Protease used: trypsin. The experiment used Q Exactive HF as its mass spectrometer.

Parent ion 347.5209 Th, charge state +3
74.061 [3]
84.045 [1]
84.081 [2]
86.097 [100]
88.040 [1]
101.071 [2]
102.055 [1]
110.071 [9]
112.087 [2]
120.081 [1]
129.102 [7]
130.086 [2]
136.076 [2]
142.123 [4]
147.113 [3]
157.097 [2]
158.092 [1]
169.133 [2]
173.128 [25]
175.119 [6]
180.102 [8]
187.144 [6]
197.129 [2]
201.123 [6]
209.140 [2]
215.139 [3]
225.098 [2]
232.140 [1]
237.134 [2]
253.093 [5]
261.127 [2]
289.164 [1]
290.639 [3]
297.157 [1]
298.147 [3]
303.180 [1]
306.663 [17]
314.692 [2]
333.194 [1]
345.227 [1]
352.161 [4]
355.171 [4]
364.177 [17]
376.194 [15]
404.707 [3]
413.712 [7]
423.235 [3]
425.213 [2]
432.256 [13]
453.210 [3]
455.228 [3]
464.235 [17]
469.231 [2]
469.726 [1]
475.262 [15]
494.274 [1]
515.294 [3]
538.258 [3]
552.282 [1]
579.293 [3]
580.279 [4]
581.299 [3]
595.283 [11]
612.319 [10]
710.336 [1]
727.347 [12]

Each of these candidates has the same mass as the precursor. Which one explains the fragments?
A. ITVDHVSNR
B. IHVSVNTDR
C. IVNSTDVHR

ITVDHVSNR, labeled A. Matches (b and y ions) = 11 for A, 2 for B and 2 for C.

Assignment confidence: 0.99
Fragment matches: y1 175.119, y2 289.164, y3 376.194, y4 475.262, y5 612.319, y5^2+ 306.663, y6 727.347, y6^2+ 364.177, y7^2+ 413.712, y8^2+ 464.235, b2 215.139, y1-17 158.092, y5-17^2+ 298.147, y6-18^2+ 355.171, y7-18^2+ 404.707, y8-18^2+ 455.228, b2-18 197.129, a2 187.144, int. TV-28 173.128, int. TV 201.123, int. HV-28 209.140, int. DH-28 225.098, int. HV 237.134, int. DH 253.093, int. VDH 352.161, int. TVDH 453.210, imm. T 74.061, imm. L/I 86.097, imm. D 88.040, imm. H 110.071, imm. R-17 112.087